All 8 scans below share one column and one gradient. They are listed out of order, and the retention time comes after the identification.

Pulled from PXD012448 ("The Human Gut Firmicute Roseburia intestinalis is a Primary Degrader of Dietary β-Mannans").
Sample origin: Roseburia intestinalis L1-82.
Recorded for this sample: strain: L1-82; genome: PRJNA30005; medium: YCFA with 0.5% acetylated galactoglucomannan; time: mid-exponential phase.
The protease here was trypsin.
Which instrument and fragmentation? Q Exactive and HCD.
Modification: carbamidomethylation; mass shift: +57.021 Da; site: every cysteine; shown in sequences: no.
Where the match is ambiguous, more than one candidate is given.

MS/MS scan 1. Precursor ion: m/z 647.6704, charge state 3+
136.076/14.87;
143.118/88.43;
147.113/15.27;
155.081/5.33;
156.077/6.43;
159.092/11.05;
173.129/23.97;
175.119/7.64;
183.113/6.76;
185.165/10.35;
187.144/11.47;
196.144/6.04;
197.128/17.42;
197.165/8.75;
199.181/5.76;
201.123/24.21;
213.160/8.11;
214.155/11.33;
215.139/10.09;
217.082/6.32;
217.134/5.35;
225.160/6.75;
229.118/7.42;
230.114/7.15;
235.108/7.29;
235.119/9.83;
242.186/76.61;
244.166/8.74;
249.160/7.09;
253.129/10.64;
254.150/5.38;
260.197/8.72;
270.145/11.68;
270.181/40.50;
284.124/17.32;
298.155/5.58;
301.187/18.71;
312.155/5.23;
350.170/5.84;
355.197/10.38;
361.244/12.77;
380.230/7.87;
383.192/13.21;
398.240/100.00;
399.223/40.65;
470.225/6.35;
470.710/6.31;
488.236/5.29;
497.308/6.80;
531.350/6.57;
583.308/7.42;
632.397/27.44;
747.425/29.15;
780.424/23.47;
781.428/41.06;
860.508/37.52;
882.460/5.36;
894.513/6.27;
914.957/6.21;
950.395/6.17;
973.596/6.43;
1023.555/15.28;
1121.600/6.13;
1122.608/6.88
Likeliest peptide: ISEM[Oxidation]KDM[Oxidation]TILDTGLTIK
Confidence: 99%
Interpreted peaks: 147.11 = y1, 173.13 = a2, 183.11 = b2-H2O, 201.12 = b2, 242.19 = y2-H2O, 260.20 = y2, 312.16 = b3-H2O, 361.24 = y3, 531.35 = y5, 632.40 = y6, 747.43 = y7, 860.51 = y8, 950.40 = b8-H2O, 973.60 = y9
RT (min): 30.6

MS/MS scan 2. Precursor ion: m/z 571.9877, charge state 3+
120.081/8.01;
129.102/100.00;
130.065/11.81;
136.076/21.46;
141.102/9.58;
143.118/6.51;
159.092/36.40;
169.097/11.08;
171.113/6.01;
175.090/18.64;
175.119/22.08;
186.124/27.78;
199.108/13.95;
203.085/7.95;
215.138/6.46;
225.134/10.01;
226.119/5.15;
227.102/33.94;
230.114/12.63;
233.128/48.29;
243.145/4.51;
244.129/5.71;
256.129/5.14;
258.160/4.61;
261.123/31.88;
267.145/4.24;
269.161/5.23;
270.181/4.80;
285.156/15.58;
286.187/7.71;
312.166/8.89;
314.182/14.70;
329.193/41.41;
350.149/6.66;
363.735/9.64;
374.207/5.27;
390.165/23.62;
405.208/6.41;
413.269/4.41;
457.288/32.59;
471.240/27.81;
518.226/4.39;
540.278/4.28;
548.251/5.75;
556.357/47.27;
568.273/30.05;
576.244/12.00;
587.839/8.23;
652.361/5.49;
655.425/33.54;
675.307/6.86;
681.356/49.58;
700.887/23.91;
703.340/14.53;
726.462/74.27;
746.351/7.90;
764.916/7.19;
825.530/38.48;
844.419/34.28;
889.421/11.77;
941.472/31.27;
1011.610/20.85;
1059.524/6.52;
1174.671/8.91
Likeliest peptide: GKGAPEYWVAVVKPGR
Confidence: 99%
Interpreted peaks: 136.08 = Y immonium, 143.12 = int VA-CO, 159.09 = W immonium, 169.10 = b2-NH3, 171.11 = int VA, 175.12 = y1, 186.12 = b2, 199.11 = int PE-CO, 225.13 = b3-H2O, 226.12 = b3-NH3, 227.10 = int PE, 243.15 = b3, 270.18 = int VAV, 286.19 = a4, 312.17 = y3-NH3, 314.18 = b4, 329.19 = y3, 350.15 = int YW, 363.74 = y7(2+), 390.17 = int PEY, 413.27 = y8(2+), 457.29 = y4, 540.28 = b6, 556.36 = y5, 576.24 = int PEYW, 587.84 = y10(2+), 652.36 = y11(2+), 655.43 = y6, 700.89 = y12(2+), 703.34 = b7, 726.46 = y7, 746.35 = int PEYWVA, 764.92 = y14(2+), 825.53 = y8, 889.42 = b8, 1011.61 = y9, 1059.52 = b10, 1174.67 = y10
Another precursor seems to contribute: MAPYIYTER, 2+, precursor 572.28. Ions: 203.09 = b2, 405.21 = y3, 568.27 = y4, 681.36 = y5, 844.42 = y6, 941.47 = y7
RT (min): 23.1

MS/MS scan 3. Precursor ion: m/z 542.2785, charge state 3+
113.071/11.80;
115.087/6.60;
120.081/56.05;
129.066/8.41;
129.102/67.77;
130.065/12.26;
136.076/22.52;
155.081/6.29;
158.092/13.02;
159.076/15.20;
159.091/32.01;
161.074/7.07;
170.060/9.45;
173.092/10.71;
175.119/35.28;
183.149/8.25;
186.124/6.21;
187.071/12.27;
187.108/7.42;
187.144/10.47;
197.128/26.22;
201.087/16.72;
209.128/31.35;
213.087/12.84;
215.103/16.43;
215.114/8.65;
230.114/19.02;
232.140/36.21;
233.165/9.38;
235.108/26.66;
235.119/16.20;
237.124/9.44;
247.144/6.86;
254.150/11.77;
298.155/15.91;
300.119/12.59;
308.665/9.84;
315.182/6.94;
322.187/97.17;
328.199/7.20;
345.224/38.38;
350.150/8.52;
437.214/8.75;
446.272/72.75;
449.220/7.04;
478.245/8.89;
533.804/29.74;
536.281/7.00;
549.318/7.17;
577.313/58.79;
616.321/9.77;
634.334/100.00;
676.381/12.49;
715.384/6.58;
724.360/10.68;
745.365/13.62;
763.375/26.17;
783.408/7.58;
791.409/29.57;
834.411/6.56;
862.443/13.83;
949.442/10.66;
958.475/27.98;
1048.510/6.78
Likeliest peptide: KWYVVDAEGMTLGR
Confidence: 99%
Interpreted peaks: 136.08 = Y immonium, 158.09 = b2(2+), 159.08 = int DA-CO, 159.09 = W immonium, 173.09 = int AE-CO, 175.12 = y1, 187.07 = int DA, 187.11 = int VD-CO, 201.09 = int AE, 215.10 = int VD, 215.11 = y2-NH3, 232.14 = y2, 298.16 = b2-NH3, 308.67 = y6-H2O(2+), 315.18 = b2, 328.20 = y3-NH3, 345.22 = y3, 350.15 = int WY, 446.27 = y4, 449.22 = int WYV, 478.25 = b3, 549.32 = a4, 577.31 = b4, 616.32 = y6-H2O, 634.33 = y6, 676.38 = b5, 745.37 = y7-H2O, 763.38 = y7, 791.41 = b6, 834.41 = y8, 862.44 = b7, 949.44 = y9, 1048.51 = b9
RT (min): 33.7

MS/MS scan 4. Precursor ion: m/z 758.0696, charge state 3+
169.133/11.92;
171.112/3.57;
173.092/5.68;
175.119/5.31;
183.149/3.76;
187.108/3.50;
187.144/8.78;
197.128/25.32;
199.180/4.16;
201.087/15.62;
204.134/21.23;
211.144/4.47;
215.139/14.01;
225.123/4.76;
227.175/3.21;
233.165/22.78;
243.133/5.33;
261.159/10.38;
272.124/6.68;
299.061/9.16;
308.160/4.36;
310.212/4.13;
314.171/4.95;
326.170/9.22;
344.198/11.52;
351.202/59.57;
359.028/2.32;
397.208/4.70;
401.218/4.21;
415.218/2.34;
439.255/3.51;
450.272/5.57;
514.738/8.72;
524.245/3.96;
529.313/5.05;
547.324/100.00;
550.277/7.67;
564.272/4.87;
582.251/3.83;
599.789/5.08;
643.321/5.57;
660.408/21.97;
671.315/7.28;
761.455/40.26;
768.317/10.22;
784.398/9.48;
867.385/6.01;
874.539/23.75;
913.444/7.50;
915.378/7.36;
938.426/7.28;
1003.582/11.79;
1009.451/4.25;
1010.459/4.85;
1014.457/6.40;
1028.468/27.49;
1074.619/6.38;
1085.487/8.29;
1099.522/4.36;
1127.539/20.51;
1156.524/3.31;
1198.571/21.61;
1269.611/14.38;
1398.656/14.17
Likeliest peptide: LFGESHIEDVAAELTLPVFGK
Confidence: 99%
Interpreted peaks: 169.13 = int PV-CO, 171.11 = int VA, 173.09 = int AE-CO, 183.15 = int LP-CO, 187.11 = y2-NH3, 187.14 = int LT-CO, 197.13 = int PV, 201.09 = int AE, 204.13 = y2, 211.14 = int LP, 215.14 = int LT, 225.12 = int IE-H2O, 233.17 = a2, 243.13 = int IE, 261.16 = b2, 272.12 = int AAE, 310.21 = int LPV, 314.17 = int AEL, 344.20 = int PVF, 351.20 = y3, 401.22 = int PVFG, 415.22 = int AELT, 450.27 = y4, 514.74 = b9(2+), 547.32 = y5, 564.27 = b10(2+), 599.79 = b11(2+), 643.32 = a6, 660.41 = y6, 671.32 = b6, 761.46 = y7, 784.40 = b7, 874.54 = y8, 913.44 = b8, 1003.58 = y9, 1010.46 = b9-H2O, 1028.47 = b9, 1074.62 = y10, 1127.54 = b10, 1198.57 = b11, 1269.61 = b12, 1398.66 = b13
RT (min): 59.3

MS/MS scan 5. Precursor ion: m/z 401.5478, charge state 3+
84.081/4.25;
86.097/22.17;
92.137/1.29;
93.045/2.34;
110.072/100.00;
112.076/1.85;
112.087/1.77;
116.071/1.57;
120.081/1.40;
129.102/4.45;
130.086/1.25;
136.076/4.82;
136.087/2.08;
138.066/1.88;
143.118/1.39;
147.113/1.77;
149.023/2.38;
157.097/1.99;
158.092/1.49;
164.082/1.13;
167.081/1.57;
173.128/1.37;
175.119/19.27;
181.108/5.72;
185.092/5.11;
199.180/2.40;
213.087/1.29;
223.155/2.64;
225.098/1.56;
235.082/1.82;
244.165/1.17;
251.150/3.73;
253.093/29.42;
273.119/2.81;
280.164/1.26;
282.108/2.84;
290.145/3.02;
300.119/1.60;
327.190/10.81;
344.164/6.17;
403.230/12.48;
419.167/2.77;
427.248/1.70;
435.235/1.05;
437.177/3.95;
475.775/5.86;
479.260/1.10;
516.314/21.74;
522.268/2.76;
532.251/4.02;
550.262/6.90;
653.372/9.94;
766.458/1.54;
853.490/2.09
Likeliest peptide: HDPSIHLIDR
Confidence: 99%
Interpreted peaks: 86.10 = L/I immonium, 110.07 = H immonium, 112.09 = R-NH3 immonium, 157.10 = int PS-CO, 158.09 = y1-NH3, 167.08 = int PS-H2O, 175.12 = y1, 185.09 = int PS, 213.09 = int DP, 223.16 = int IH-CO, 225.10 = a2, 235.08 = b2-H2O, 251.15 = int IH, 253.09 = b2, 273.12 = y2-NH3, 282.11 = int DPS-H2O, 290.15 = y2, 300.12 = int DPS, 327.19 = y5(2+), 344.16 = b6(2+), 403.23 = y3, 419.17 = b4-H2O, 427.25 = y7(2+), 435.24 = int PSIH, 437.18 = b4, 475.78 = y8(2+), 479.26 = int HLID, 516.31 = y4, 522.27 = a5, 532.25 = b5-H2O, 550.26 = b5, 653.37 = y5, 766.46 = y6, 853.49 = y7
RT (min): 16.6

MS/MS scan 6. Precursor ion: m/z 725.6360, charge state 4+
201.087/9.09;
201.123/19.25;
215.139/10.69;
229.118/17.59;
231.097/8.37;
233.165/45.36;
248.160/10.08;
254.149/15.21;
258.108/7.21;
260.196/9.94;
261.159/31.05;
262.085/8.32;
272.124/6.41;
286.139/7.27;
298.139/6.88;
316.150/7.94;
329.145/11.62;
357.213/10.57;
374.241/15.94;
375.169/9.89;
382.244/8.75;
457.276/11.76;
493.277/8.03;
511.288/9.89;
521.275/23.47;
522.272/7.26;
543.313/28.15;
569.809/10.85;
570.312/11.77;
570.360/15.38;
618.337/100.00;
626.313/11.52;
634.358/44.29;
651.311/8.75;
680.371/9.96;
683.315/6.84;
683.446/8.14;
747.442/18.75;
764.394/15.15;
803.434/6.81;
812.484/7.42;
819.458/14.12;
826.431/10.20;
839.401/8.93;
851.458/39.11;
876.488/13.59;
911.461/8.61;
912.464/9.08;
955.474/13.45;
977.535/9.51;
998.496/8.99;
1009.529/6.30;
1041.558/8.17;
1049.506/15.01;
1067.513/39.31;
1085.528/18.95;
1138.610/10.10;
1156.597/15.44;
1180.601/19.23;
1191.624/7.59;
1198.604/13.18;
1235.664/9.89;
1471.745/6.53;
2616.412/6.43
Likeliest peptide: IDGVLHEFSSIPGVKEDVTEIIM[Oxidation]NIK
Confidence: 99%
Interpreted peaks: 201.12 = a2, 229.12 = b2, 254.15 = int PGV, 260.20 = y2, 272.12 = int DGV, 286.14 = b3, 298.14 = int DVT-H2O, 316.15 = int DVT, 357.21 = y3-NH3, 374.24 = y3, 375.17 = int IM[Oxidation]N, 382.24 = int PGVK, 457.28 = y4-CH4SO, 511.29 = int PGVKE, 521.28 = y4, 570.36 = y5-CH4SO, 626.31 = int PGVKED, 634.36 = y5, 683.45 = y6-CH4SO, 747.44 = y6, 764.39 = b7, 812.48 = y7-CH4SO, 819.46 = y15-CH4SO(2+), 851.46 = y15(2+), 876.49 = y7, 911.46 = b8, 912.46 = b17(2+), 977.54 = y8, 998.50 = b9, 1067.51 = b10-H2O, 1085.53 = b10, 1180.60 = b11-H2O, 1191.62 = y10, 1198.60 = b11
RT (min): 55.6

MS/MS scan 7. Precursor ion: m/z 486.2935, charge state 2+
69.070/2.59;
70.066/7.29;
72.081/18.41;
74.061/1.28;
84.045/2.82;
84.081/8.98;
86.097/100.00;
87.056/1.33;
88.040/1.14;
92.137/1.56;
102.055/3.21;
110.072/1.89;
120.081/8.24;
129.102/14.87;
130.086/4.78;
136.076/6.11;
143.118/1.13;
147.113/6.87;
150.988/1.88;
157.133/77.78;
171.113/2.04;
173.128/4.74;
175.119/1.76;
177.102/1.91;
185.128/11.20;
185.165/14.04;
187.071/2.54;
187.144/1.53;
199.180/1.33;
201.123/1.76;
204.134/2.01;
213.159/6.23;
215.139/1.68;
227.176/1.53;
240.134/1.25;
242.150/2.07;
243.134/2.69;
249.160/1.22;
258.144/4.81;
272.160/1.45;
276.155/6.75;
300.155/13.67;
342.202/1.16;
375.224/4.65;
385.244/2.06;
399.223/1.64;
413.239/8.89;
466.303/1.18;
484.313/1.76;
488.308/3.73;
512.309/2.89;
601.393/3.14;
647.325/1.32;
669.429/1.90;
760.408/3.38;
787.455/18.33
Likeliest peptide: AIGEILVEK
Confidence: 99%
Interpreted peaks: 72.08 = V immonium, 84.05 = E-H2O immonium, 84.08 = K-NH3 immonium, 86.10 = L/I immonium, 102.06 = E immonium, 129.10 = y1-H2O, 130.09 = y1-NH3, 143.12 = int IG-CO, 147.11 = y1, 157.13 = a2, 171.11 = int IG, 185.13 = b2, 185.17 = int LV-CO, 187.07 = int GE, 199.18 = int IL-CO, 213.16 = int LV, 215.14 = int EI-CO, 227.18 = int IL, 242.15 = b3, 243.13 = int EI, 258.14 = y2-H2O, 276.16 = y2, 300.16 = int IGE, 342.20 = int LVE, 375.22 = y3, 413.24 = int IGEI, 488.31 = y4, 601.39 = y5, 787.46 = y7
RT (min): 26.6

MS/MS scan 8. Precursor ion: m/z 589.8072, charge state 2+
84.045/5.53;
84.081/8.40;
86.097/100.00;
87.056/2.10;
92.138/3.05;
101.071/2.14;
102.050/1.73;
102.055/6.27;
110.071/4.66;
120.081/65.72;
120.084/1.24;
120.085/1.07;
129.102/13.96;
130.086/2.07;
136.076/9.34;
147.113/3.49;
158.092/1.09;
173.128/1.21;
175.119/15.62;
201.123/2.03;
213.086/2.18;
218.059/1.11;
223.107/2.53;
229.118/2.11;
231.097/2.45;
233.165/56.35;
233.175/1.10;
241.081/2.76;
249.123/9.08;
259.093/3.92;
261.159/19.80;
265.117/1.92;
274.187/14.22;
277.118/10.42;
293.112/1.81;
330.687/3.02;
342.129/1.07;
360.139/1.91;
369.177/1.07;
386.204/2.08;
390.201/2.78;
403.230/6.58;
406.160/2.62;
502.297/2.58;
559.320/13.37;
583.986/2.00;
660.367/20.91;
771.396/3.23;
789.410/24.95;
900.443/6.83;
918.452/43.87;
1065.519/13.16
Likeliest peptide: IFEETGVEVR
Confidence: 99%
Interpreted peaks: 84.05 = E-H2O immonium, 86.10 = L/I immonium, 102.06 = E immonium, 120.08 = F immonium, 158.09 = y1-NH3, 175.12 = y1, 201.12 = int VE-CO, 213.09 = int ET-H2O, 229.12 = int VE, 231.10 = int ET, 233.17 = a2, 241.08 = int EE-H2O, 249.12 = int FE-CO, 259.09 = int EE, 261.16 = b2, 274.19 = y2, 277.12 = int FE, 330.69 = y6(2+), 342.13 = int EET-H2O, 360.14 = int EET, 386.20 = y3-NH3, 390.20 = b3, 403.23 = y3, 406.16 = int FEE, 502.30 = y4, 559.32 = y5, 660.37 = y6, 771.40 = y7-H2O, 789.41 = y7, 900.44 = y8-H2O, 918.45 = y8, 1065.52 = y9
RT (min): 23.9